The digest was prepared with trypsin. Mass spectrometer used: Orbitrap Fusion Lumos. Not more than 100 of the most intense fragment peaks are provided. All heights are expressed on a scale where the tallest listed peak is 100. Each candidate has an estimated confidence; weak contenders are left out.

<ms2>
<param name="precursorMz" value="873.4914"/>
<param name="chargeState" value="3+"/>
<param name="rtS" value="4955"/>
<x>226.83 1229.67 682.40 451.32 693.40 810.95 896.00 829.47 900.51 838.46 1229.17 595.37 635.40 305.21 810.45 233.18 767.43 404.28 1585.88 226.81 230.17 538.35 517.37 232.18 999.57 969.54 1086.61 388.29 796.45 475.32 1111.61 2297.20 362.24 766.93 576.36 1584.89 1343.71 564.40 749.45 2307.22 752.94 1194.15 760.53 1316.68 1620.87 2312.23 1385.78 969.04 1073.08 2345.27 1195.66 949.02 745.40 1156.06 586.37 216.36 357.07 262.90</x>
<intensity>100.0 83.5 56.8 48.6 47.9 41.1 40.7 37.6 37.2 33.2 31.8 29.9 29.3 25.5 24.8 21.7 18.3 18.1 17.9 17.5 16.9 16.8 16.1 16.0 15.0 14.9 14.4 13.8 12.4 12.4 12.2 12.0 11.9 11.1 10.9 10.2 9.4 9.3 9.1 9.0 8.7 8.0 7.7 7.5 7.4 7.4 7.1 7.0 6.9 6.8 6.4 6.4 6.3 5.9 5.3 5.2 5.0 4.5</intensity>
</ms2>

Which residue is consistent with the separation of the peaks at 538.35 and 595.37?
The distance between the peaks is 57.02, which fits the residue mass of glycine (G), 57.02.

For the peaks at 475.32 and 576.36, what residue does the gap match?
For a gap of 101.04, the match is threonine (T), with residue mass 101.05.

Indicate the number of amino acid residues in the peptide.
Residue count: 16.

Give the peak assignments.
y1 at 451.32, y2 at 538.35, y3 at 595.37, y4 at 682.40, y5 at 829.47, y6 at 900.51, y7 at 999.57, y8 at 1086.61, b1 at 362.24, b2 at 475.32, b3 at 576.36, b5 at 838.46, b7 at 1385.78, b7++ at 693.40, b8++ at 766.93, b9++ at 810.45, b12++ at 969.04, int. TFDK[TMTpro] at 796.45, intact tag at 305.21, b8++ isotope at 767.43, b9++ isotope at 810.95, b12++ isotope at 969.54

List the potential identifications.
  [TMTpro]-GLTFDK[TMTpro]DFSVAFSGSK[TMTpro] [99%]

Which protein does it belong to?
Uncharacterized protein (Bd2680, Q6MJT8), residues 87 to 102.